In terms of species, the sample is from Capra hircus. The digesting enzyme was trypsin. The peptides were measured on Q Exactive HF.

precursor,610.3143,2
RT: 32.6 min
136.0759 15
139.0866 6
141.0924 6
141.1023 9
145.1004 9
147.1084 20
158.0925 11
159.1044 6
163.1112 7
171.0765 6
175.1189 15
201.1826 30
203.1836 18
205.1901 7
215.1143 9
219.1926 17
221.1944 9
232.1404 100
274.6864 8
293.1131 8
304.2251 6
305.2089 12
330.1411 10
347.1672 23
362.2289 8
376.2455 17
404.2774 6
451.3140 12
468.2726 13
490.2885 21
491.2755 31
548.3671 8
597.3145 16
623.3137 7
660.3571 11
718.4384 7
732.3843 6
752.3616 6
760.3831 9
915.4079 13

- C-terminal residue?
  It is arginine (R).

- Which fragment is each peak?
  175.1189 -> y1; 232.1404 -> y2; 347.1672 -> y3; 623.3137 -> y5; 752.3616 -> y6; 468.2726 -> b1; 597.3145 -> b2; 760.3831 -> b3; 158.0925 -> y1-NH3; 215.1143 -> y2-NH3; 330.1411 -> y3-NH3; 732.3843 -> a3; 293.1131 -> internal EY; 136.0759 -> immonium Y

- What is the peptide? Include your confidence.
  [iTRAQ8plex]-YEYLN[Deamidated]GR
Confidence: 0.99

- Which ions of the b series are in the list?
  b1, b2 and b3.

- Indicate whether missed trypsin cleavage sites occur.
  No missed sites.

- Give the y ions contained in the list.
  y1, y2, y3, y5 and y6.

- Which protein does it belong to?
  Plasminogen (PLG, A0A452E7A0), residues 738 to 744.